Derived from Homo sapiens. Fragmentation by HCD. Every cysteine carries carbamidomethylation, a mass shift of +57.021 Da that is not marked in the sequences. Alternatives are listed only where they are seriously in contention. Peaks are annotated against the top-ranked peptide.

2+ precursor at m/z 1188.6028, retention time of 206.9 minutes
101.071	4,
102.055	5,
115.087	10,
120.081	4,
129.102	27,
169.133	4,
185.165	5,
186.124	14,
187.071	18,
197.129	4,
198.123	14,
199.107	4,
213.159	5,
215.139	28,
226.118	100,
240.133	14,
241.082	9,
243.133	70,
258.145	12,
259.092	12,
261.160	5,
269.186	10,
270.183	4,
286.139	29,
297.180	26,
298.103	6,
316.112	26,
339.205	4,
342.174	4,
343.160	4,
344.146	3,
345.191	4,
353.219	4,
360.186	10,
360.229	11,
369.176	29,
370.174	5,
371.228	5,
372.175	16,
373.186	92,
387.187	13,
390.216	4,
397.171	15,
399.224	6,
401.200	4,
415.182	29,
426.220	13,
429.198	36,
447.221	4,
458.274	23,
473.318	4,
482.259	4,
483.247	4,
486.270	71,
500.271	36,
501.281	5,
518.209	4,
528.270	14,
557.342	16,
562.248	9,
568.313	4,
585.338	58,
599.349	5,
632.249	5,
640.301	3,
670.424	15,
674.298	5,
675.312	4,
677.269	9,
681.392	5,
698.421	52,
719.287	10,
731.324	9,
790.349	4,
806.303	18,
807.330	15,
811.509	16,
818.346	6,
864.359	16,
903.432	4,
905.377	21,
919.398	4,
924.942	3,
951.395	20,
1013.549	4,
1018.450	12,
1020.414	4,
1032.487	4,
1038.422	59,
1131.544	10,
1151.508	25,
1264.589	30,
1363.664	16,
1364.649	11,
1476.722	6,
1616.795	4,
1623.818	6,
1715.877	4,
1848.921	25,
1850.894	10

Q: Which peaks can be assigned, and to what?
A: 807.330 = y7, 864.359 = y8 +G, 951.395 = y9 +S, 1038.422 = y10 +S, 1151.508 = y11 +I, 1264.589 = y12 +L, 1363.664 = y13 +V, 1476.722 = y14 +L, 1623.818 = y15 +F, 1848.921 = y17 +PQ, 243.133 = b2 +IE, 372.175 = b3 +E, 429.198 = b4 +G, 528.270 = b5 +V, 1013.549 = b9, 344.146 = y3-H2O, 1020.414 = y10-H2O, 215.139 = a2, 401.200 = a4, 500.271 = a5, 286.139 = internal-EGV, 298.103 = internal-EEG-H2O, 316.112 = internal-EEG, 360.186 = internal-SSGK, 360.229 = internal-FLV, 373.186 = internal-PQF, 415.182 = internal-EEGV, 486.270 = internal-PQFL, 585.338 = internal-PQFLV, 698.421 = internal-PQFLVL, 101.071 = Q immonium, 102.055 = E immonium, 120.081 = F immonium

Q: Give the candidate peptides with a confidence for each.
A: IEEGVPQFLVLISSGKSDDEVD [99%]